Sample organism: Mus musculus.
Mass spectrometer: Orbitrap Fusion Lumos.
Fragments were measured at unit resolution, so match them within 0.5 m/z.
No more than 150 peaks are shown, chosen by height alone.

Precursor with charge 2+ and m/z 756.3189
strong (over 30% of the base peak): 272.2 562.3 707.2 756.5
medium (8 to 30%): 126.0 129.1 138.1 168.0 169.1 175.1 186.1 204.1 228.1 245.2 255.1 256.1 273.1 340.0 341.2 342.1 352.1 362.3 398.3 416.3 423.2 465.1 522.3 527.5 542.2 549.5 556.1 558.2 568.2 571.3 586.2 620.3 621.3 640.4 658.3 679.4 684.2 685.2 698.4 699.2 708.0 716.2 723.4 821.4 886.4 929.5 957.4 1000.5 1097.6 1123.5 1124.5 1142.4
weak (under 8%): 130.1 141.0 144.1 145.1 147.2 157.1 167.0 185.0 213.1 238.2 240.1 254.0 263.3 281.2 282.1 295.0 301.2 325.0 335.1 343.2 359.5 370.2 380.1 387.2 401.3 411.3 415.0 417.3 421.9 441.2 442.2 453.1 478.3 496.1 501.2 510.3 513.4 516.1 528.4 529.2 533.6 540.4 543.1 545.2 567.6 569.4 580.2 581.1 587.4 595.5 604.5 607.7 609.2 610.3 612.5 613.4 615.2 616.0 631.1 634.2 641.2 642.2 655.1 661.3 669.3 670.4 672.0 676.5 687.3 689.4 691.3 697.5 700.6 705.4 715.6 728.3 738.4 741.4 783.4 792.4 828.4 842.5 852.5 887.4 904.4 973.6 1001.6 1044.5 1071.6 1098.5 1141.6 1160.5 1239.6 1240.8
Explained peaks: 175.1 (y1), 272.2 (y2), 540.4 (y4), 684.2 (y6), 821.4 (y7), 129.1 (b2), 186.1 (b3), 273.1 (b4), 370.2 (b5), 441.2 (b6), 691.3 (b8), 828.4 (b9), 157.1 (y1-H2O), 442.2 (y4-H3PO4), 529.2 (y5-H3PO4), 609.2 (y5-H2O), 586.2 (y6-H3PO4), 723.4 (y7-H3PO4), 362.3 (y7-H3PO4(2+)), 886.4 (y8-H3PO4), 1044.5 (y10-H3PO4), 1124.5 (y10-H2O), 1141.6 (y11-H3PO4), 168.0 (b3-H2O), 352.1 (b5-H2O), 423.2 (b6-H2O), 510.3 (b7-H2O), 245.2 (a4), 255.1 (b4-H2O or y2-NH3), 620.3 (y11(2+) or b14-H3PO4(2+)), 1142.4 (y10 or b13-H3PO4), 707.2 (prec-H3PO4(2+)), 587.4 (y6-H3PO4 13C), 887.4 (y8-H3PO4 13C)
Putative IDs:
1. AGGSPASYHGSTS(ph)PR	probable, 95%
Chemical formula: C59H91N20O25P
Precursor mass error: +2.0 ppm
Explained intensity: 36%
Protein: Epsin-2 (Epn2, Q8CHU3)
Residues: 189-203
Protein's organism: Mus musculus
Neutral mass: 1510.623 Da